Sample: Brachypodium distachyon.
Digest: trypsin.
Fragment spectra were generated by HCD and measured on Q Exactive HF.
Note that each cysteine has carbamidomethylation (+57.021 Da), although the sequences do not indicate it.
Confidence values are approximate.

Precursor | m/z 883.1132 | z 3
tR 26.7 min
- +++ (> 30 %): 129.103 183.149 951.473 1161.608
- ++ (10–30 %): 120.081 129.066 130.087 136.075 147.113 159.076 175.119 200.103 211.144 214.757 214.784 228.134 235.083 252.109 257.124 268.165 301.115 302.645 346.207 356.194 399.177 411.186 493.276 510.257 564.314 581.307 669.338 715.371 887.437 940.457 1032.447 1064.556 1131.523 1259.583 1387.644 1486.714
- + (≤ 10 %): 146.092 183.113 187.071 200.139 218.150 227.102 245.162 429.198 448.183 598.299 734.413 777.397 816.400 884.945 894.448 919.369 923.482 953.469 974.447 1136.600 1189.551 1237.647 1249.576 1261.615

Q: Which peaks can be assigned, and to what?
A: 120.081 [imm(F)]; 129.066 [internal GA]; 129.103 [y1-18]; 130.087 [y1-17]; 136.075 [imm(Y)]; 147.113 [y1]; 159.076 [a2]; 183.149 [internal PL-28]; 187.071 [b2]; 200.103 [internal AQ]; 200.139 [internal QV-28]; 211.144 [internal PL]; 228.134 [internal QV]; 252.109 [internal GGH]; 257.124 [internal GAQ]; 268.165 [internal PLG]; 301.115 [b3]; 346.207 [y3]; 356.194 [internal VGAQ]; 448.183 [b4]; 493.276 [y4]; 564.314 [y5]; 581.307 [y11^2]; 598.299 [internal PLGCGL]; 734.413 [y7]; 894.448 [y8]; 919.369 [b9]; 951.473 [y9]; 1032.447 [b10]; 1064.556 [y10]; 1131.523 [b11]; 1161.608 [y11]; 1259.583 [b13]; 1387.644 [b14]; 1486.714 [b15]

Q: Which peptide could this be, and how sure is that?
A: DANFYGGHGIVGAQVPLGCGLAFAQK [0.98]

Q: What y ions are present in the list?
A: y1, y3, y4, y5, y7, y8, y9, y10 and y11.

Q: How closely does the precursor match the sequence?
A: Calculated m/z 883.1077 implies an error of +6.2 ppm.

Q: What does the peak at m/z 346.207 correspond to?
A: The peak at m/z 346.207 belongs to y3, i.e. the last 3 residues (AQK), charge 1+.